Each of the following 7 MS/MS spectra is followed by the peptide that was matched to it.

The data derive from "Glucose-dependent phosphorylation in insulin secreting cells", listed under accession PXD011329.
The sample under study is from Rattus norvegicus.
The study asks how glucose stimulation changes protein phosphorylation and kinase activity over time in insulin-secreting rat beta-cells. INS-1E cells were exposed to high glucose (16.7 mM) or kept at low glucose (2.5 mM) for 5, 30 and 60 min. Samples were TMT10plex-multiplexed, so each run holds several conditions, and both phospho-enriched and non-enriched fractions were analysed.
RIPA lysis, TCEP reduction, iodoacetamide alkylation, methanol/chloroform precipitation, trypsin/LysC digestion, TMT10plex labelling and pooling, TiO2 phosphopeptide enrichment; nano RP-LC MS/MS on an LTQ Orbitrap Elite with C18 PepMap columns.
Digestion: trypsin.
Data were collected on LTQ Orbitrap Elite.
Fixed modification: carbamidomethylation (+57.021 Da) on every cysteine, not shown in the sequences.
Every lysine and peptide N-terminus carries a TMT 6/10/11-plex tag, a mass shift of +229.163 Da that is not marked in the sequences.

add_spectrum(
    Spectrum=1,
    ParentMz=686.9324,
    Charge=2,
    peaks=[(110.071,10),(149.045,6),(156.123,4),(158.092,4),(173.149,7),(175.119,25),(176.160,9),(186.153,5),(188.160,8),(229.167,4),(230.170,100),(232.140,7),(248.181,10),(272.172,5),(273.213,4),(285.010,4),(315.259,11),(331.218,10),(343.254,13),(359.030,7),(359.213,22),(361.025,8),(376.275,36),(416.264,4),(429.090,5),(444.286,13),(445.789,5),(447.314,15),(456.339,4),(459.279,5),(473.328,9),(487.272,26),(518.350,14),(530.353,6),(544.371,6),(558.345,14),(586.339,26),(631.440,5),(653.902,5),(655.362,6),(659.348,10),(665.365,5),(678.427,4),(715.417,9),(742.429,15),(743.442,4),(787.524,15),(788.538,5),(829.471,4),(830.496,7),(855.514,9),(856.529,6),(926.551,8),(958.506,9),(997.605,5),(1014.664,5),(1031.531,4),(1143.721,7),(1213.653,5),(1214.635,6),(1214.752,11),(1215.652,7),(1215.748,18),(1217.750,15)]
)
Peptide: EQVVGLAAK (confidence 99%)
Modifications: only the fixed ones; Elemental formula: C56[13C]8H111N13[15N]2O17; Measured neutral mass: 1371.850 Da
Peak annotations: 230.170 intact tag | 376.275 y1 | 586.339 b3 | 487.272 b2 | 359.213 b1 | 787.524 y6 | 742.429 b5 | 447.314 y2 | 518.350 y3 | 558.345 a3 | 331.218 a1 | 855.514 b6 | 926.551 b7 | 459.279 a2 | 631.440 y4

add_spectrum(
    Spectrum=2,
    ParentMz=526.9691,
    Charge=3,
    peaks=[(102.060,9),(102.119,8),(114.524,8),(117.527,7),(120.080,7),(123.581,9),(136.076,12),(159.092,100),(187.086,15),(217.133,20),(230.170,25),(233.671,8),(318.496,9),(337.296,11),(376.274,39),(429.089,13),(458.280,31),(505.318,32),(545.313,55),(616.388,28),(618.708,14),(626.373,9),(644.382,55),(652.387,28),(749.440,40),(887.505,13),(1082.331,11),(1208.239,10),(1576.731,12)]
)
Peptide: IDSVWPFEK (confidence 99%)
Modifications: only the fixed ones; Elemental formula: C70[13C]8H117N13[15N]2O19; Measured neutral mass: 1577.885 Da
Peak annotations: 159.092 imm W | 644.382 b4 | 545.313 b3 | 749.440 y4 | 376.274 y1 | 505.318 y2 | 458.280 b2 | 652.387 y3 | 616.388 a4 | 230.170 intact tag | 626.373 b4-H2O | 120.080 imm F

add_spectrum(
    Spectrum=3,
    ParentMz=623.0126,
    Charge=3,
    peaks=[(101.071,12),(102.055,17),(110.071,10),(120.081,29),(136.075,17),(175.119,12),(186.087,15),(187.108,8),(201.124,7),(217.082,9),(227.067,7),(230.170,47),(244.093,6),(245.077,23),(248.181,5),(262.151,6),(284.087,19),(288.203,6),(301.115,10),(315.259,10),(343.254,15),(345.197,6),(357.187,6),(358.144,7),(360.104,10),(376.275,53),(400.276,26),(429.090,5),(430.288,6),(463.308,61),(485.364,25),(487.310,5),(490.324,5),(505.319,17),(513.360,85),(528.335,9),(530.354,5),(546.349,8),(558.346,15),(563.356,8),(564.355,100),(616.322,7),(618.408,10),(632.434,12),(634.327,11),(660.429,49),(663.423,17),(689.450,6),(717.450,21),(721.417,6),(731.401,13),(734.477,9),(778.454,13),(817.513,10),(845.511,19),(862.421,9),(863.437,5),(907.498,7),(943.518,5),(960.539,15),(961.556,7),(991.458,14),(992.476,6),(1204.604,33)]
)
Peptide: IGIFGQDEDVTSK (confidence 99%)
Modifications: only the fixed ones; Elemental formula: C77[13C]8H137N17[15N]2O27; Measured neutral mass: 1866.016 Da
Peak annotations: 564.355 y3 | 513.360 b3 | 463.308 y2 | 376.275 y1 | 660.429 b4 | 230.170 intact tag | 1204.604 b9 | 120.081 imm F | 400.276 b2 | 485.364 a3 | 245.077 DE internal | 717.450 b5 | 845.511 b6 | 663.423 y4 | 102.055 imm E | 960.539 b7 | 343.254 b1 | 186.087 GQ internal | 778.454 y5 | 101.071 imm Q | 632.434 a4 | 360.104 DED internal | 817.513 a6 | 301.115 GQD internal | 315.259 a1 | 217.082 DE-CO internal | 546.349 y3-H2O | 227.067 DE-H2O internal | 907.498 y6 | 201.124 VT internal | 689.450 a5 | 244.093 QD internal | 943.518 b7-NH3

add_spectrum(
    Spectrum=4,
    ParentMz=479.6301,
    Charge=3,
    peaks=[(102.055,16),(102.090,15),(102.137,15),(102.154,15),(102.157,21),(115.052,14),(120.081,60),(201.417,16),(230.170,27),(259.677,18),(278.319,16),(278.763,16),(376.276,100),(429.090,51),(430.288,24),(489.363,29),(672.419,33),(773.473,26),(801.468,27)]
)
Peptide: LSLEEFIK (confidence 99%)
Modifications: only the fixed ones; Elemental formula: C62[13C]8H115N11[15N]2O18; Measured neutral mass: 1435.868 Da
Peak annotations: 376.276 y1 | 120.081 imm F | 672.419 b4 | 489.363 y2 | 230.170 intact tag | 801.468 b5 | 430.288 b2 | 102.055 imm E

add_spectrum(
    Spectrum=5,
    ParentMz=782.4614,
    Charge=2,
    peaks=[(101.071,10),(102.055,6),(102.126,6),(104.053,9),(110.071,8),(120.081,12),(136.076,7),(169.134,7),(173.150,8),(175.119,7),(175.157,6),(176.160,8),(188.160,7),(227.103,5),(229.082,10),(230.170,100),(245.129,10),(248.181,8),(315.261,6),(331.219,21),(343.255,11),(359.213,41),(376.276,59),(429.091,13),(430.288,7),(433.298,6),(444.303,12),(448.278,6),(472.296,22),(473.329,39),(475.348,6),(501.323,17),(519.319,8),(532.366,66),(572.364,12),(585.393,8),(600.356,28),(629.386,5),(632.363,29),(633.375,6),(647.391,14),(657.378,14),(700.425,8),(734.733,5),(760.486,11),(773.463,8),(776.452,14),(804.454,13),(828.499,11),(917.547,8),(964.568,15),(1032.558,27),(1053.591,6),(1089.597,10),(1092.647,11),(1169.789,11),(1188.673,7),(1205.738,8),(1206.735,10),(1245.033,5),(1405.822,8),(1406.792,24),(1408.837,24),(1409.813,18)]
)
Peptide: ELQGFLDGVK (confidence 99%)
Modifications: only the fixed ones; Elemental formula: C66[13C]8H120N14[15N]2O20; Measured neutral mass: 1562.908 Da
Peak annotations: 230.170 intact tag | 532.366 y3 | 376.276 y1 | 359.213 b1 | 600.356 b3 | 1032.558 b7 | 472.296 b2 | 331.219 a1 | 964.568 y7 | 647.391 y4 | 776.452 a5 | 657.378 b4 | 804.454 b5 | 444.303 a2 | 120.081 imm F | 572.364 a3 | 760.486 y5 | 101.071 imm Q | 773.463 precursor-H2O++ | 1188.673 y9-NH3 | 475.348 y2 | 102.055 imm E | 629.386 y4-H2O

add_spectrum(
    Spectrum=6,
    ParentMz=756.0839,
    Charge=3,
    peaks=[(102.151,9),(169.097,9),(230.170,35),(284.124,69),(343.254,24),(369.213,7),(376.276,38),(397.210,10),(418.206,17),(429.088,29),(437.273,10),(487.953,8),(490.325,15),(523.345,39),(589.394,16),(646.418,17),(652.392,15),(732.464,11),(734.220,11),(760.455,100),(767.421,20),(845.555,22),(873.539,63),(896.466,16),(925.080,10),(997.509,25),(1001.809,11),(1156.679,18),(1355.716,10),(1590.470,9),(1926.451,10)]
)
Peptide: LFVGNLPADITEDEFK (confidence 99%)
Modifications: only the fixed ones; Elemental formula: C99[13C]8H166N20[15N]2O31; Measured neutral mass: 2265.230 Da
Peak annotations: 760.455 b5 | 284.124 PAD internal | 873.539 b6 | 523.345 y2 | 376.276 y1 | 230.170 intact tag | 997.509 y6 | 343.254 b1 | 767.421 y4 | 1156.679 b9 | 646.418 b4 | 896.466 y5 | 589.394 b3 | 652.392 y3 | 490.325 b2 | 732.464 a5 | 397.210 LPAD internal | 169.097 PA internal

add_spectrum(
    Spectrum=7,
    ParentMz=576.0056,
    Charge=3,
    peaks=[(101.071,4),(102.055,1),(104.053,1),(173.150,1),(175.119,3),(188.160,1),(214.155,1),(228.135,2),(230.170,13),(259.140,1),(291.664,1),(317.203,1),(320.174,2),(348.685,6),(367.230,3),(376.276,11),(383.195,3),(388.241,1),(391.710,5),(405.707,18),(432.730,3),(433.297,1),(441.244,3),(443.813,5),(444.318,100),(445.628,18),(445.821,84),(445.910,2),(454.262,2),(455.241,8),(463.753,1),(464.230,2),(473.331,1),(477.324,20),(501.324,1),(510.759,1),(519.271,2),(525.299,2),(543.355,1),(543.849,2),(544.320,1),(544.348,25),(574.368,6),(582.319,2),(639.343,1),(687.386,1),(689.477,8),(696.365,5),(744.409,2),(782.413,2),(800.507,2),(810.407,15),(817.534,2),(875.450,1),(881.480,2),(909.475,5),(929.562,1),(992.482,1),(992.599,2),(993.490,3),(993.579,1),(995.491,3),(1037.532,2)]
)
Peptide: HSAGGGNVQIVTK (confidence 99%)
Modifications: only the fixed ones; Elemental formula: C69[13C]8H130N20[15N]2O22; Measured neutral mass: 1724.995 Da
Peak annotations: 477.324 y2 | 405.707 b7++ | 810.407 b7 | 230.170 intact tag | 376.276 y1 | 689.477 y4 | 455.241 b8++ | 348.685 b6++ | 909.475 b8 | 696.365 b6 | 101.071 imm Q | 367.230 b1 | 454.262 b2 | 1037.532 b9 | 881.480 a8 | 817.534 y5 | 525.299 b3 | 320.174 b5++ | 782.413 a7 | 800.507 y5-NH3 | 519.271 b9++ | 582.319 b4 | 291.664 b4++ | 510.759 b9-NH3++ | 639.343 b5